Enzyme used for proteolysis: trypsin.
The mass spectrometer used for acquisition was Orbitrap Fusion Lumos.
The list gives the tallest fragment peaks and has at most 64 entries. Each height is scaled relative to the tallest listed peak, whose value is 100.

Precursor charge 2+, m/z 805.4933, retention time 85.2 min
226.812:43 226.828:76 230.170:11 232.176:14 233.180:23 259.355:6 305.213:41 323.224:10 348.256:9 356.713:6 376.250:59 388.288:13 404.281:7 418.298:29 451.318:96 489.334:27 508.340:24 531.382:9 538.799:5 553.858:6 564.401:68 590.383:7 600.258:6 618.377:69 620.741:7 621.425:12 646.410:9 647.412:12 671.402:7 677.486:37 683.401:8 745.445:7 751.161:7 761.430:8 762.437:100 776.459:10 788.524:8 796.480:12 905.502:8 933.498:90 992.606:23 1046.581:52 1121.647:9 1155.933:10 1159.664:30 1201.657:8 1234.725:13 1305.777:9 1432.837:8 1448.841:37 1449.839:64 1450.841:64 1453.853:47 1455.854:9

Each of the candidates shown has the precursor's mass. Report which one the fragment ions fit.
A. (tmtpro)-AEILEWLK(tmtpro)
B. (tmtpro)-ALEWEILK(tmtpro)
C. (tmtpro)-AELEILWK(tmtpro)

B, sequence (tmtpro)-ALEWEILK(tmtpro). Matches among the b and y ions: 8 for A, 12 for B and 6 for C.

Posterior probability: 99%
Annotated peaks:
mz,ion
305.213,cleaved tag
348.256,a1
376.250,b1
451.318,y1
489.334,b2
564.401,y2
590.383,a3
618.377,b3
677.486,y3
788.524,y4-H2O
796.480,prec-H2O 2+
905.502,a5
933.498,b5
992.606,y5
1046.581,b6
1121.647,y6
1159.664,b7
1234.725,y7